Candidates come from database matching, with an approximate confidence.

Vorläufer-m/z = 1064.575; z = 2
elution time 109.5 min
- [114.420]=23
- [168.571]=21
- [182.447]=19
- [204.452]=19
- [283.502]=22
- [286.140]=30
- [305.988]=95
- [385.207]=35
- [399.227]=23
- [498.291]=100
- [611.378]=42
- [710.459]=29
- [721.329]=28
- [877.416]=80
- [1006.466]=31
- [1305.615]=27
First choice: ADVVLIVIDALEGVTEQDTK
Estimated confidence: 0.90
Modified residues: none; Chemical formula: C93H158N22O34; Monoisotopic mass: 2127.1311 Da; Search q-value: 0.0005; Organism: Clostridioides difficile; Observed mass: 2127.135 Da
Interpreted peaks: y6 721.329; y8 877.416; y9 1006.466; y12 1305.615; b3 286.140; b4 385.207; b5 498.291; b6 611.378

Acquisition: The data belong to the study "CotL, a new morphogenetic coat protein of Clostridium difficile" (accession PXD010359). Sample: Clostridioides difficile 630. Recorded for this sample: strain: 630; material: spores; extract: total spore proteins, urea 8 M. enzyme=trypsin. Measured on Q Exactive HF (HCD).